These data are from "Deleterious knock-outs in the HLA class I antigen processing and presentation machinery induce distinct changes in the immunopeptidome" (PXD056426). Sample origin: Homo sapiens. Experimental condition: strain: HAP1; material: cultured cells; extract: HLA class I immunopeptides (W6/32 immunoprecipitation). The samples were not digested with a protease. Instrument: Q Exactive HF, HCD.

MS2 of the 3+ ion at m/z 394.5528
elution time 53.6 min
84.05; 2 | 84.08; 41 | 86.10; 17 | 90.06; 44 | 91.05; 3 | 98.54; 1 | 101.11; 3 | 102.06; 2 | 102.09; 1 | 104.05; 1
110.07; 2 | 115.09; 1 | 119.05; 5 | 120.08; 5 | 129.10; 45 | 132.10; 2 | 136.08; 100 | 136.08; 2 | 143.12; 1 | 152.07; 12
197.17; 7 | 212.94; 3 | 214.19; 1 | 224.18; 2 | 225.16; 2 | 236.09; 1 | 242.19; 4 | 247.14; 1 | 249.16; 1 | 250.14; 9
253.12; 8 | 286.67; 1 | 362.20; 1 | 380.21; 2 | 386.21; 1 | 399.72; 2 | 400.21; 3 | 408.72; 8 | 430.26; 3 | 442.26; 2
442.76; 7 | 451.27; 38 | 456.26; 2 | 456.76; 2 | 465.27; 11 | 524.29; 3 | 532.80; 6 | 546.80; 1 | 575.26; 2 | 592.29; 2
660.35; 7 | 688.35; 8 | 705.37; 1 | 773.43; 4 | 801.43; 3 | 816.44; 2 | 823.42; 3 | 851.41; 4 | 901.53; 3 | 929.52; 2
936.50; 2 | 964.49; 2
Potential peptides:
1) KLTEMRGIYA (confidence 0.98)
PTMs: none
Formula: C52H88N14O15S
Monoisotopic mass: 1180.6274 Da
Explained intensity: 56%
Cleavages seen: 5 of 9
From protein: Breast carcinoma-amplified sequence 4 (BCAS4, Q8TDM0)
Residues: 103-112
Neutral mass: 1180.637 Da
Residues the ladder does not order: K1-L2, T3-R6
Fragment matches:
136.08	imm(Y)
90.06	y_1
84.08	imm(K-17)
86.10	imm(L/I)
465.27	b_8^2+
408.72	b_7^2+
253.12	y_2
242.19	b_2
901.53	a_8
400.21	b_7-17^2+
101.11	a_1
225.16	b_2-17
380.21	b_6^2+
929.52	b_8
102.06	imm(E)
456.76	b_8-17^2+
816.44	b_7
224.18	b_2-18
456.26	b_8-18^2+
399.72	b_7-18^2+
84.05	imm(E-18)
214.19	a_2
546.80	b_9^2+
104.05	imm(M)